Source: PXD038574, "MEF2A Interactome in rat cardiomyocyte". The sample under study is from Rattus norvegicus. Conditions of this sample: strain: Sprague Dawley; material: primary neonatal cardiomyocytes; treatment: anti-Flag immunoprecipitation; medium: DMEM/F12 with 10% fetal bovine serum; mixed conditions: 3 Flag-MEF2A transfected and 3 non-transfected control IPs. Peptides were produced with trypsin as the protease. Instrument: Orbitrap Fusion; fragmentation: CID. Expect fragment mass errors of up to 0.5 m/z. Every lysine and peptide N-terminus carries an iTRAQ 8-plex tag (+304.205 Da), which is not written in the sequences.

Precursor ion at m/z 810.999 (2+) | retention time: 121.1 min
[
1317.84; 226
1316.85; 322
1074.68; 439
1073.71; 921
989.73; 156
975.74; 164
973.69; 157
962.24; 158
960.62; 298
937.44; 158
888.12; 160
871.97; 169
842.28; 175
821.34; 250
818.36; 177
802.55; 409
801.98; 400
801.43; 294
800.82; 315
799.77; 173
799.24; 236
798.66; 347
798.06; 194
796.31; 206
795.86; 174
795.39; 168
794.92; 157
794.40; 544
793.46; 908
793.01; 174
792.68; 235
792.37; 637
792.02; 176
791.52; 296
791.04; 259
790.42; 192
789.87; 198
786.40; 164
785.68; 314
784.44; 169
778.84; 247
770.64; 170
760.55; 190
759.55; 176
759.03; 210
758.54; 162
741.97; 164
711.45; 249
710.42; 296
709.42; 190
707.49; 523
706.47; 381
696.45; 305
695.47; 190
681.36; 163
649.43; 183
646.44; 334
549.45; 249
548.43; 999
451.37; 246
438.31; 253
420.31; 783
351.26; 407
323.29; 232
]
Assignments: 451.37 y1+; 548.43 y2+; 975.74 y6+; 420.31 b1+; 646.44 b3+; 960.62 b6+; 1073.71 b7+; 801.98 precursor-H2O++; 549.45 y2+ isotope; 1074.68 b7+ isotope
Best match: DILSNLIPK (95%)
PTMs: only the fixed ones
Monoisotopic mass: 1620.0072 Da
Matched intensity: 26%
Backbone bonds with an ion: 5 of 8
Measured neutral mass: 1619.983 Da
Order taken from the database: S4-L6